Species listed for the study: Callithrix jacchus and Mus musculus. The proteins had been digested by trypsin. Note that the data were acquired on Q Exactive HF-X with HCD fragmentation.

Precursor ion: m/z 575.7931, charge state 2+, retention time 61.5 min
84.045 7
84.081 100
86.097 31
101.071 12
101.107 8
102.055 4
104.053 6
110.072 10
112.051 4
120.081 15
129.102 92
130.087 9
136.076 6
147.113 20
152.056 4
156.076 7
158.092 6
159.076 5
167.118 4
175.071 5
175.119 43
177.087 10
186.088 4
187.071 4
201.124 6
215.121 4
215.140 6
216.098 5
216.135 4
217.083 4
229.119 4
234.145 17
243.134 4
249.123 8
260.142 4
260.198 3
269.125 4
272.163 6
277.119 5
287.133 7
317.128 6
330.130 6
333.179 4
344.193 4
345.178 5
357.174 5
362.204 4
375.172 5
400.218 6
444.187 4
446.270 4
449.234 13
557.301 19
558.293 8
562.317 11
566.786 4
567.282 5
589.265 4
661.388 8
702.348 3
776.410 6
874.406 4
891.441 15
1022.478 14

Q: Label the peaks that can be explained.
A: 147.113 -> y1; 234.145 -> y2; 362.204 -> y3; 449.234 -> y4; 562.317 -> y5; 661.388 -> y6; 776.410 -> y7; 891.441 -> y8; 1022.478 -> y9; 260.142 -> b2; 375.172 -> b3; 589.265 -> b5; 702.348 -> b6; 129.102 -> y1-H2O; 130.087 -> y1-NH3; 216.135 -> y2-H2O; 344.193 -> y3-H2O; 345.178 -> y3-NH3; 874.406 -> y8-NH3; 101.107 -> a1; 566.786 -> p-H2O^2+; 567.282 -> p-NH3^2+; 330.130 -> internal DDV; 84.045 -> imm(Q-NH3); 84.081 -> imm(K-NH3); 86.097 -> imm(L/I); 101.071 -> imm(Q); 104.053 -> imm(M)

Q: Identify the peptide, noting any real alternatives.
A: KMDDVLSQSK
Estimated confidence: confident, 99%
Alternative assignments: none

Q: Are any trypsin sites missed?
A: The sequence shows 1: after K1.

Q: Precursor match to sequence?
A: Error in ppm: +1.5 (calculated m/z 575.7923).

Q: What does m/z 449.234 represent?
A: The peak at m/z 449.234 is assigned to y4, which represents the last 4 residues (SQSK), charge 1+.